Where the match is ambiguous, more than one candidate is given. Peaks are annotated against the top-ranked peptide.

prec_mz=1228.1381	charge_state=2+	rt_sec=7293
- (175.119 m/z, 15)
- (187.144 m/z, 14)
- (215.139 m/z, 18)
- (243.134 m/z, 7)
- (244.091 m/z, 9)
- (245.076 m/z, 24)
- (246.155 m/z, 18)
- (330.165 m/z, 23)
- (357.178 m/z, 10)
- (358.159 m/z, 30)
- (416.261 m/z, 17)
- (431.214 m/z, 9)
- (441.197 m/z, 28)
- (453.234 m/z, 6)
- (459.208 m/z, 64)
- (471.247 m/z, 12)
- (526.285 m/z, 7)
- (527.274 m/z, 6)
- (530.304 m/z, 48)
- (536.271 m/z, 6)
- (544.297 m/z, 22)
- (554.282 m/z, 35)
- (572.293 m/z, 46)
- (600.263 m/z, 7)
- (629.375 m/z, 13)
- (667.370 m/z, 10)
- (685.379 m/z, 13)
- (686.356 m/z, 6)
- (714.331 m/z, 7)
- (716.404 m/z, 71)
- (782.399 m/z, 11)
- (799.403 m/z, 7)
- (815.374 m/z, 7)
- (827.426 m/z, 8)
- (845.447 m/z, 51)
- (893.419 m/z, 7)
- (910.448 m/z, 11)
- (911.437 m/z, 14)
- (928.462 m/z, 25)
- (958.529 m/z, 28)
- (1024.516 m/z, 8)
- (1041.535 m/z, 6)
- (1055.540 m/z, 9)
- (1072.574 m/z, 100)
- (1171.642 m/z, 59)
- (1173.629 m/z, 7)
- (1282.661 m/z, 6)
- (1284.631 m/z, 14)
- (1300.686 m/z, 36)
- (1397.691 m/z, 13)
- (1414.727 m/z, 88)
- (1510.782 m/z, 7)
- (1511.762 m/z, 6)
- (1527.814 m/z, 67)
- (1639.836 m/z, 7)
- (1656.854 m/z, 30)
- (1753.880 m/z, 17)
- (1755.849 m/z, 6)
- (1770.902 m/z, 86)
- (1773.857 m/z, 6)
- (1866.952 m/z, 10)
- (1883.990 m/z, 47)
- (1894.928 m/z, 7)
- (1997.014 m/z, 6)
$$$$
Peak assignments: 175.119 -> y1 +R, 246.155 -> y2 +A, 416.261 -> y4 +GL, 530.304 -> y5 +N, 629.375 -> y6 +V, 716.404 -> y7 +S, 845.447 -> y8 +E, 958.529 -> y9 +L, 1072.574 -> y10 +N, 1171.642 -> y11 +V, 1300.686 -> y12 +E, 1414.727 -> y13 +N, 1527.814 -> y14 +L, 1656.854 -> y15 +E, 1770.902 -> y16 +N, 1883.990 -> y17 +I, 215.139 -> b2 +TL, 330.165 -> b3 +D, 459.208 -> b4 +E, 572.293 -> b5 +I, 685.379 -> b6 +I, 928.462 -> b8 +NE, 1284.631 -> b11 +LNE, 1055.540 -> y10-NH3, 1397.691 -> y13-NH3, 1510.782 -> y14-NH3, 1639.836 -> y15-NH3, 1753.880 -> y16-NH3, 1866.952 -> y17-NH3, 441.197 -> b4-H2O, 554.282 -> b5-H2O, 667.370 -> b6-H2O, 782.399 -> b7-NH3, 910.448 -> b8-H2O, 911.437 -> b8-NH3, 1024.516 -> b9-NH3, 187.144 -> a2, 431.214 -> a4, 544.297 -> a5, 243.134 -> int EI, 244.091 -> int NE, 245.076 -> int DE, 357.178 -> int INE, 358.159 -> int LDE, 471.247 -> int LDEI
Rank 1: TLDEIINELNEVNLESVNGLAR 99%
Molecular formula: C104H175N29O39; Theoretical neutral mass: 2454.2602 Da; Precursor mass error: +0.6 ppm; Explained intensity: 91%; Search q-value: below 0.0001; Source protein: MlpA (BATR1942_06160, A0ABM5LWN6); Protein's organism: Bacillus atrophaeus; Neutral mass: 2454.262 Da

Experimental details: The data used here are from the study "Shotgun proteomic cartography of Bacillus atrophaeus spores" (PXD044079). The sample derives from Bacillus atrophaeus ATCC 9372. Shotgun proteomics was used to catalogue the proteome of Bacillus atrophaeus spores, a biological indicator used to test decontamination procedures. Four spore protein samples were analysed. Conditions of this sample: strain: ATCC 9372; material: spores; extract: SDS-PAGE single band, trypsin digest. Proteolytic enzyme: trypsin. Note that the instrument was Q Exactive HF.